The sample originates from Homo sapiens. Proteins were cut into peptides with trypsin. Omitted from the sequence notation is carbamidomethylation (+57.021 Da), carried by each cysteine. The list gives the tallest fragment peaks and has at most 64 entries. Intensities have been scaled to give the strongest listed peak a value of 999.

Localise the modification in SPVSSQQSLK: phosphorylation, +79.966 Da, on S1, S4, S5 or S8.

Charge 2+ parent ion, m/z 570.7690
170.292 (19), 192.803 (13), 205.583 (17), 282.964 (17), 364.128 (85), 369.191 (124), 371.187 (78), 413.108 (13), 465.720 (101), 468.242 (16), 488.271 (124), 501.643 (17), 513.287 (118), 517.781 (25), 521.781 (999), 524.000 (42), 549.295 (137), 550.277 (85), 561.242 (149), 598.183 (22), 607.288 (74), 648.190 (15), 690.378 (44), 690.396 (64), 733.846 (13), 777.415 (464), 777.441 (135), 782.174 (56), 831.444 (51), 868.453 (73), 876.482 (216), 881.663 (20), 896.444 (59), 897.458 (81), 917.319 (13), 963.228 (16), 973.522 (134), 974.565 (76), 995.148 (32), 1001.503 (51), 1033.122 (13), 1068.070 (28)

The modification is located at S1, i.e. S[Phospho]PVSSQQSLK. It is S1, and not S4, that fits y(7) at 777.415, y(8) at 876.482 and y(9) at 973.522. The observation of y(7) at 777.415, y(8) at 876.482 and y(9) at 973.522 is consistent with S1 and inconsistent with S5. The site that agrees with y(7) at 777.415, y(8) at 876.482 and y(9) at 973.522 is S1 and not S8.

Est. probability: 0.99
Fragment matches: 364.128 (b(3)), 521.781 (prec-H3PO4++), 690.378 (y(6)), 777.415 (y(7)), 876.482 (y(8)), 896.444 (b(9)-H3PO4), 973.522 (y(9))